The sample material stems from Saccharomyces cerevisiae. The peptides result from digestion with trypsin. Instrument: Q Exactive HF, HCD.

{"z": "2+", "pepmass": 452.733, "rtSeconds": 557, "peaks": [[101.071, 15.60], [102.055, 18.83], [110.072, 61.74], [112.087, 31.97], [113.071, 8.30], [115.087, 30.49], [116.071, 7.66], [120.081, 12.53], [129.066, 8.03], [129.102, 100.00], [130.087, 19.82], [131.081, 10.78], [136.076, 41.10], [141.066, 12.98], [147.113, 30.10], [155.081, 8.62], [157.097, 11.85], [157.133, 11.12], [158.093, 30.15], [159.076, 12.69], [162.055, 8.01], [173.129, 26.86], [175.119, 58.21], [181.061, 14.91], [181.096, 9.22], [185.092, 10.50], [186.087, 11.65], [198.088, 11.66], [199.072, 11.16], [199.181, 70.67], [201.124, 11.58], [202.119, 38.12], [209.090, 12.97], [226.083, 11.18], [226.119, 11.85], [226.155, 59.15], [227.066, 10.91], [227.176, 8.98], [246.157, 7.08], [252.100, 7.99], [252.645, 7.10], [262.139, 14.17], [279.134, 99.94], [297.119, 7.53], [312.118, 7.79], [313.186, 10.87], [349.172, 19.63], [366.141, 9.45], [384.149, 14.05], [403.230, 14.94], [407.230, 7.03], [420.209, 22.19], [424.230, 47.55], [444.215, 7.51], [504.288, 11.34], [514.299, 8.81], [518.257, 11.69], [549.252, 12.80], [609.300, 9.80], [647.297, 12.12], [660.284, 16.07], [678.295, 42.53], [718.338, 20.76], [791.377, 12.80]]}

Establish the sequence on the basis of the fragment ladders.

At charge 2+, a precursor m/z of 452.733 gives a neutral mass of 903.451 Da.

y series (read from the C-terminus; start 19.018, water plus a proton):
y1 147.113: +128.095 = K
y2 262.139: +115.026 = D
y3 349.172: +87.033 = S
y4 420.209: +71.037 = A
y5 549.252: +129.043 = E
y6 678.295: +129.043 = E
y7 791.377: +113.082 = L/I
Remaining mass between the last y ion and MH+: 113.08 = L/I

Matched to LIEEASDK, 903.455 Da calc. The ladders do not distinguish L from I.

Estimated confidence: confident
Assigned peaks:
129.102 → y1-H2O
199.181 → a2
678.295 → y6
147.113 → y1
420.209 → y4
130.087 → y1-NH3
349.172 → y3
102.055 → immonium E
660.284 → y6-H2O
262.139 → y2
549.252 → y5
791.377 → y7
227.176 → b2